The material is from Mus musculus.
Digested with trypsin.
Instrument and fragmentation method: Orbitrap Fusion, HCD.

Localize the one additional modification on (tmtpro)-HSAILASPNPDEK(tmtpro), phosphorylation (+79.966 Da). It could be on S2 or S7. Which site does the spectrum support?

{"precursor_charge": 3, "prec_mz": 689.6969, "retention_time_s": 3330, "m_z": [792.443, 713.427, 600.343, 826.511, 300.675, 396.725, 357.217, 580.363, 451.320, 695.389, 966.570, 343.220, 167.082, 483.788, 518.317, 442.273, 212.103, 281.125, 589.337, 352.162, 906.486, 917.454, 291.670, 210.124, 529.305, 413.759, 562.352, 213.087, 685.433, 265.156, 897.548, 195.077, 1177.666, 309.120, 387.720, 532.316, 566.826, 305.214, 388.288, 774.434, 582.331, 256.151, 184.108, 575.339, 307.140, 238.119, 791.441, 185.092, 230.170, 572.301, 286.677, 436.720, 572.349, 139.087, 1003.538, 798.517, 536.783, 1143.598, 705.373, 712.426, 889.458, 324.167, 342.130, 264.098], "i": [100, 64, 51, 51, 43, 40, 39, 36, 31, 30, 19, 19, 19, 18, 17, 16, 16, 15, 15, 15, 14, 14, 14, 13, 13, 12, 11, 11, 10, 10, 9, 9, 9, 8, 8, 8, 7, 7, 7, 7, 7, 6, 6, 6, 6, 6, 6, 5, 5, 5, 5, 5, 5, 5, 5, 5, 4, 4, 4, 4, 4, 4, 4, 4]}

The assignment to S7 agrees with b3 at 600.343, b4 at 713.427 and b5 at 826.511, while the assignment to S2 does not. The peptide is (tmtpro)-HSAILAS(ph)PNPDEK(tmtpro); the site is S7.

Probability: 99%
Identified fragments: PN-CO internal = 184.11 | PD-CO internal = 185.09 | PN internal = 212.10 | PD internal = 213.09 | b2-H2O²⁺ = 256.15 | b2²⁺ = 265.16 | b3-H2O²⁺ = 291.67 | b3²⁺ = 300.68 | cleaved tag = 305.21 | PDE internal = 342.13 | b4²⁺ = 357.22 | y4-H2O²⁺ = 387.72 | y4²⁺ = 396.73 | b5²⁺ = 413.76 | b1 = 442.27 | y1 = 451.32 | b7-H3PO4²⁺ = 483.79 | b2 = 529.31 | b8-H3PO4²⁺ = 532.32 | y7-H3PO4²⁺ = 536.78 | y2-H2O = 562.35 | b8-H2O²⁺ = 572.30 | a3 = 572.35 | y2 = 580.36 | b3-H2O = 582.33 | b9-H3PO4²⁺ = 589.34 | b3 = 600.34 | a4 = 685.43 | y3 = 695.39 | b4 = 713.43 | y4-H2O = 774.43 | y4 = 792.44 | a5 = 798.52 | b5 = 826.51 | y5-NH3 = 889.46 | b6 = 897.55 | y5 = 906.49 | b7-H3PO4 = 966.57 | y6 = 1003.54 | b8-H2O = 1143.60 | b9-H3PO4 = 1177.67